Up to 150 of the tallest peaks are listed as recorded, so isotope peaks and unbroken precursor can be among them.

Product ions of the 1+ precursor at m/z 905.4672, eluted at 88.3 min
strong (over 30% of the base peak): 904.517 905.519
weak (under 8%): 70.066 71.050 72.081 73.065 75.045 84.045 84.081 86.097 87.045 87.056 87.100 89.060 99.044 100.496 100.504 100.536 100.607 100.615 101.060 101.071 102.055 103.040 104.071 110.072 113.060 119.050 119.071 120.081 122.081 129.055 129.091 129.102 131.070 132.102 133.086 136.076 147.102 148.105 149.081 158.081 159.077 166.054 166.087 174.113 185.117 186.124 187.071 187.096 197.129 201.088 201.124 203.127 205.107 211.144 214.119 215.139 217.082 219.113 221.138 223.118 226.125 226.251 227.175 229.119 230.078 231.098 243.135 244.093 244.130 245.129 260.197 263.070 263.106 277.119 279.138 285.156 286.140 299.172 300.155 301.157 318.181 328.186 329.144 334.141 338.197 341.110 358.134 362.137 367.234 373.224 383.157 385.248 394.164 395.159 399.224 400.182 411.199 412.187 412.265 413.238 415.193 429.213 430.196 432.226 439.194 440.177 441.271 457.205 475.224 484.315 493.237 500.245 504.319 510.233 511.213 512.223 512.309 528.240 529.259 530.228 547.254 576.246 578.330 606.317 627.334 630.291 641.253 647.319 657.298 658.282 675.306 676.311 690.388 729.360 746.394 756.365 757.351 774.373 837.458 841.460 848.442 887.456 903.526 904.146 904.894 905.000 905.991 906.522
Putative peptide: ADLLVDM(+15.99)L
Confidence: very likely, 95%
Alternatives: none
Precursor mass error: +2.6 ppm
Share of listed intensity explained: 8%
Precursor neutral mass: 904.460 Da
Stretches of unproven order: A1-D2
Labelled peaks: Imm-V (72.081) | Imm-L/I (86.097) | Imm-L/I isotope (87.100) | y_1 (132.102) | a_2 (159.077) | b_2 (187.071) | y_2-CH4SO (215.139) | y_2 (279.138) | b_3 (300.155) | b_3 isotope (301.157) | y_3 (394.164) | b_4 (413.238) | y_4-H2O (475.224) | a_5 (484.315) | y_4 (493.237) | b_5 (512.309) | y_5 (606.317) | b_6 (627.334) | b_7-H2O (756.365) | b_7 (774.373) | precursor-H2O (887.456)
Another precursor seems to contribute: QDNVAFVL (1+), giving b_2 (244.093) | b_3 (358.134) | b_4 (457.205) | b_5 (528.240) | b_6 (675.306)

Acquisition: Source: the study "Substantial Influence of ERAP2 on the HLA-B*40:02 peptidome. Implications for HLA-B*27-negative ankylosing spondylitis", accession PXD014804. The sample originates from Homo sapiens. Sample details: strain: HMy2.C1R transfected with HLA-B*40:02; material: B lymphoblastoid cells; extract: HLA class I-bound peptides (W6/32 immunoaffinity, acid elution). No digest: the peptides were measured without adding a protease. Instrument used: Q Exactive. Fragmentation used: HCD.